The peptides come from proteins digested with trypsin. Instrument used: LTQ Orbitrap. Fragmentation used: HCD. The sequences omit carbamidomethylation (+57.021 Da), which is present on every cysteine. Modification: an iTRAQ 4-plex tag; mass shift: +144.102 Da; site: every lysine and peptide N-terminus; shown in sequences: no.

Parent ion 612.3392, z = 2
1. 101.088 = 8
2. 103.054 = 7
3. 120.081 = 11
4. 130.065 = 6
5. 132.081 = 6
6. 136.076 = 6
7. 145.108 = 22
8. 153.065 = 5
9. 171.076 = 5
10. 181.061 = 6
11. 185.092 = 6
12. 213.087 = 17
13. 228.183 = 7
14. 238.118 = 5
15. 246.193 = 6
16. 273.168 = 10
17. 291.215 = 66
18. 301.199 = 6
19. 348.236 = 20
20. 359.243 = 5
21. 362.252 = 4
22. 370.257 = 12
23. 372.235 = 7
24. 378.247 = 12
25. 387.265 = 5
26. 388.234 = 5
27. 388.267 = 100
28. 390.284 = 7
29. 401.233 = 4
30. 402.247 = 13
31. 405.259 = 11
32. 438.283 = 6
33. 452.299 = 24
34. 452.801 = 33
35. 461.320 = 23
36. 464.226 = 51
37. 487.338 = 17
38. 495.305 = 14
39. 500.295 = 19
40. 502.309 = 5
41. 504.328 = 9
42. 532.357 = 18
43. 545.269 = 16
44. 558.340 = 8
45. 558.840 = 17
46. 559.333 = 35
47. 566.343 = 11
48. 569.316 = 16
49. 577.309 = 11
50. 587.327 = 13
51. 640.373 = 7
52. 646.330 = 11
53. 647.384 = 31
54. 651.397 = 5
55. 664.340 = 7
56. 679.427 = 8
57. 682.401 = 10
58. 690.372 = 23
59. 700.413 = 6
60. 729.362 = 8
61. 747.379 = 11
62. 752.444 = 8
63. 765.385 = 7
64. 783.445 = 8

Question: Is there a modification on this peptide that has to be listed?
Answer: None to report.

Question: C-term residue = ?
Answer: Lysine, i.e. K.

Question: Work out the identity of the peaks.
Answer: 291.215 (y1), 438.283 (y2), 495.305 (y3), 566.343 (y4), 679.427 (y5), 545.269 (b4), 402.247 (a3), 120.081 (F immonium), 145.108 (intact tag)

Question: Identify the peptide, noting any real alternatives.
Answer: DGIDLAGFK (90%)

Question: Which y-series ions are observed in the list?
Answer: y1, y2, y3, y4 and y5.

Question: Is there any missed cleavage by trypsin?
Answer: Count: 0.